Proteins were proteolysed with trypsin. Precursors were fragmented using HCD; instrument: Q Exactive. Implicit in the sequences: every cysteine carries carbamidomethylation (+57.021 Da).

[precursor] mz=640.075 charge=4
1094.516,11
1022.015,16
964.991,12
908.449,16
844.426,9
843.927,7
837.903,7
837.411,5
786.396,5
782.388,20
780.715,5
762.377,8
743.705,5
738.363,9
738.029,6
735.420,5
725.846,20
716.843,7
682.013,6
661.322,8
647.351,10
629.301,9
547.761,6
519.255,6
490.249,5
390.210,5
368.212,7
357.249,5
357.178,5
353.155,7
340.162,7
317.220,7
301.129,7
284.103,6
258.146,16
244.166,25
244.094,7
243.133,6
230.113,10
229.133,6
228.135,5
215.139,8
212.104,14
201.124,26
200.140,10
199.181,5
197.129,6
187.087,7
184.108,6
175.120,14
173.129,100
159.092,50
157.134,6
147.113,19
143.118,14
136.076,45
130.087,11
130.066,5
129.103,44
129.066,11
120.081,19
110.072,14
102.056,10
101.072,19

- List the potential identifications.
  SLGAWNLENLRSPEEVDKESQR
Est. probability: 99%
Close rivals: nothing close

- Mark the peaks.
  175.120: y1, 390.210: y3, 519.255: y4, 647.351: y5, 762.377: y6, 843.927: y14++, 908.449: y15++, 964.991: y16++, 1022.015: y17++, 743.705: y18+++, 786.396: y20+++, 201.124: b2, 258.146: b3, 629.301: b6, 844.426: y7-NH3, 173.129: a2, 357.178: internal-NLE, 101.072: immonium Q, 102.056: immonium E, 159.092: immonium W

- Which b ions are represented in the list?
  b2, b3 and b6.

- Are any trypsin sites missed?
  Yes: after R11 and K18 (2 in all).

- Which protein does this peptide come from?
  Nestin (NES, P48681, Homo sapiens), residues 894 to 915.